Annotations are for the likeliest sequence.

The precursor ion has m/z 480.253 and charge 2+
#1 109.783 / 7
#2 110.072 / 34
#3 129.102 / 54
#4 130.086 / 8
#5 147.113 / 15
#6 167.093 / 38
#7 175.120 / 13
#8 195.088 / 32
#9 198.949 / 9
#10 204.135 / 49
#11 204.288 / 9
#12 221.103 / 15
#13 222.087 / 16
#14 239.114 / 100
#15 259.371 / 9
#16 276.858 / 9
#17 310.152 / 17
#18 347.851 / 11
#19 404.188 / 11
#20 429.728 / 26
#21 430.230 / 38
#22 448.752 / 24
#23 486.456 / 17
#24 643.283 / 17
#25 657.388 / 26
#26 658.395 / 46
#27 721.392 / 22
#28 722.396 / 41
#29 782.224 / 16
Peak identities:
- y(1), 147.113
- y(2), 204.135
- y(7), 721.392
- y(8)++, 429.728
- b(2), 239.114
- b(3), 310.152
- b(6), 643.283
- y(1)-H2O, 129.102
- y(1)-NH3, 130.086
- b(2)-H2O, 221.103
- immonium H, 110.072
Rank 1: THASM(+15.99)VIGK [almost certain, 99%]
Formula: C40H70N12O13S | Calculated monoisotopic mass: 958.4906 Da | Bond coverage: 6 of 8 | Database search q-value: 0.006 | Taxon: Drosophila melanogaster | Stretches of unproven order: S4-V6

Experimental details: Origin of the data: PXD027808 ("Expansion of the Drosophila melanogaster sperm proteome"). The sample was prepared from Drosophila melanogaster. Conditions of this sample: strain: w1118; material: sperm from seminal vesicles; time: 7 days old; medium: cornmeal medium. Cleaved with trypsin. These spectra were measured on Q Exactive.